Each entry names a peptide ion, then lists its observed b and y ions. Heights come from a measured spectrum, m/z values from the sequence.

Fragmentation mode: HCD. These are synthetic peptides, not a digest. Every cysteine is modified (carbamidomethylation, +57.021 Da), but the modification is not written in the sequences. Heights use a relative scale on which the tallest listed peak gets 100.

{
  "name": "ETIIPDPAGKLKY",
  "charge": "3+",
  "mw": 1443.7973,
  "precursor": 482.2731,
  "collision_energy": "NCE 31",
  "msms": [[182.081,7,"y1"],[231.098,9,"b2"],[310.176,7,"y2"],[344.182,9,"b3"],[388.737,100,"y7++"],[423.260,3,"y3"],[446.250,10,"y8++"],[457.266,2,"b4"],[494.777,100,"y9++"],[551.319,18,"y10++"],[608.377,10,"y5"],[679.414,10,"y6"],[776.466,66,"y7"],[891.493,9,"y8"],[988.546,10,"y9"]]
}

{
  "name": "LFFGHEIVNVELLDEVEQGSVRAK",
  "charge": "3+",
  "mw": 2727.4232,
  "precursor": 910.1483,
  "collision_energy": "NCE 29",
  "msms": [[147.113,6,"y1"],[218.150,6,"y2"],[261.160,28,"b2"],[373.219,6,"y7++"],[374.251,17,"y3"],[473.319,6,"y4"],[487.275,11,"y9++"],[529.277,28,"b9++"],[551.796,17,"y10++"],[560.352,11,"y5"],[578.811,28,"b10++"],[602.309,11,"b5"],[609.310,17,"y11++"],[617.373,50,"y6"],[643.332,44,"b11++"],[665.852,17,"y12++"],[699.874,22,"b12++"],[722.394,11,"y13++"],[731.351,17,"b6"],[745.432,44,"y7"],[813.930,6,"b14++"],[836.449,11,"y15++"],[844.435,33,"b7"],[874.474,72,"y8"],[878.451,28,"b15++"],[893.471,22,"y16++"],[943.005,22,"y17++"],[943.504,44,"b8"],[973.543,44,"y9"],[999.547,33,"y18++"],[1057.547,56,"b9"],[1064.068,22,"y19++"],[1102.585,33,"y10"],[1132.598,17,"y20++"],[1156.615,28,"b10"],[1161.108,17,"y21++"],[1217.612,100,"y11"],[1234.643,11,"y22++"],[1285.658,50,"b11"],[1330.696,28,"y12"],[1398.742,22,"b12"],[1443.780,6,"y13"]]
}

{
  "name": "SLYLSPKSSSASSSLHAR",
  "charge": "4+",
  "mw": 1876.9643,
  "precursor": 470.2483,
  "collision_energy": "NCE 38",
  "msms": [[175.119,100,"y1"],[192.111,28,"y3++"],[195.115,7,"y5+++"],[201.123,78,"b2"],[246.156,41,"y2"],[248.653,6,"y4++"],[292.169,11,"y5++"],[335.685,11,"y6++"],[364.187,8,"b3"],[379.201,27,"y7++"],[383.215,96,"y3"],[496.299,50,"y4"],[545.268,6,"y11++"],[583.331,74,"y5"],[609.315,11,"y12++"],[657.842,18,"y13++"],[670.363,75,"y6"],[701.358,10,"y14++"],[757.395,82,"y7"],[828.432,29,"y8"],[915.464,33,"y9"],[1002.496,41,"y10"],[1089.528,75,"y11"],[1217.623,8,"y12"]]
}

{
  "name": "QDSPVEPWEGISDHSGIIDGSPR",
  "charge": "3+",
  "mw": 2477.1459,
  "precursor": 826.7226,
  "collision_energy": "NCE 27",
  "msms": [[244.093,28,"b2"],[272.172,4,"y2"],[331.125,21,"b3"],[416.225,23,"y4"],[527.246,1,"b5"],[531.252,11,"y5"],[620.799,3,"y12++"],[644.336,8,"y6"],[656.289,7,"b6"],[705.852,11,"y14++"],[770.374,8,"y15++"],[814.442,6,"y8"],[863.413,7,"y16++"],[901.474,7,"y9"],[911.940,100,"y17++"],[976.461,17,"y18++"],[1025.995,1,"y19++"],[1074.521,23,"y20++"],[1153.560,3,"y11"],[1240.592,6,"y12"],[1410.697,3,"y14"]]
}

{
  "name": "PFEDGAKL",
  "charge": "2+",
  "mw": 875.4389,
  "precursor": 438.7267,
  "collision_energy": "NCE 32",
  "msms": [[132.102,33,"y1"],[245.128,93,"b2"],[260.197,99,"y2"],[331.234,16,"y3"],[374.171,57,"b3"],[388.255,64,"y4"],[390.200,12,"y7++"],[489.198,28,"b4"],[503.282,86,"y5"],[546.219,18,"b5"],[617.257,16,"b6"],[632.325,69,"y6"],[745.352,8,"b7"],[779.393,100,"y7"]]
}

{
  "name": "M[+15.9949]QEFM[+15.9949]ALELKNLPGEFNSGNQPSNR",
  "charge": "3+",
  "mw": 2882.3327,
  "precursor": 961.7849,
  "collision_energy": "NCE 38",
  "msms": [[175.119,26,"y1"],[276.101,43,"b2"],[289.162,8,"y2"],[376.194,6,"y3"],[405.144,45,"b3"],[473.247,74,"y4"],[552.212,9,"b4"],[601.305,9,"y5"],[699.248,6,"b5"],[702.319,7,"y13++"],[715.348,9,"y6"],[770.285,6,"b6"],[772.370,28,"y7"],[859.402,26,"y8"],[973.445,27,"y9"],[1120.513,29,"y10"],[1249.556,5,"y11"],[1306.577,22,"y12"],[1403.630,100,"y13"],[1516.714,9,"y14"],[1630.757,9,"y15"],[1758.852,3,"y16"],[1871.936,3,"y17"]]
}

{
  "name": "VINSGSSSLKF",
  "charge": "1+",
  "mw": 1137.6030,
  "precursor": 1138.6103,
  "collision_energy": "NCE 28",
  "msms": [[213.160,13,"b2"],[294.181,38,"y2"],[327.203,28,"b3"],[407.265,10,"y3"],[414.235,15,"b4"],[471.256,14,"b5"],[494.297,41,"y4"],[558.288,31,"b6"],[581.329,51,"y5"],[645.320,20,"b7"],[668.361,37,"y6"],[725.383,41,"y7"],[732.352,44,"b8"],[812.415,64,"y8"],[845.436,46,"b9"],[926.458,100,"y9"],[973.531,46,"b10"],[1039.542,17,"y10"]]
}

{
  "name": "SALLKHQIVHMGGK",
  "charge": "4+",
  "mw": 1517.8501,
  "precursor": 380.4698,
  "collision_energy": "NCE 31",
  "msms": [[131.081,100,"y3++"],[147.113,20,"y1"],[159.076,30,"b2"],[204.134,8,"y2"],[261.156,33,"y3"],[265.131,12,"y5++"],[272.160,6,"b3"],[314.665,3,"y6++"],[336.180,5,"y9+++"],[371.207,3,"y7++"],[378.878,6,"y10+++"],[392.196,35,"y4"],[416.573,13,"y11+++"],[435.237,4,"y8++"],[454.268,10,"y12+++"],[477.947,1,"y13+++"],[503.766,53,"y9++"],[529.255,31,"y5"],[567.814,16,"y10++"],[624.356,13,"y11++"],[628.324,19,"y6"],[741.408,14,"y7"],[869.466,14,"y8"],[1006.525,6,"y9"]]
}

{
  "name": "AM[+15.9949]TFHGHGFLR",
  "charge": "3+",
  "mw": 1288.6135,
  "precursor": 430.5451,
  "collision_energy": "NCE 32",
  "msms": [[175.119,22,"y1"],[219.080,11,"b2"],[288.203,8,"y2"],[315.180,16,"y5++"],[320.127,3,"b3"],[343.690,14,"y6++"],[412.220,97,"y7++"],[435.271,9,"y3"],[485.754,27,"y8++"],[492.293,69,"y4"],[536.278,26,"y9++"],[609.795,7,"y10++"],[629.352,38,"y5"],[686.373,100,"y6"],[823.432,28,"y7"],[970.501,4,"y8"]]
}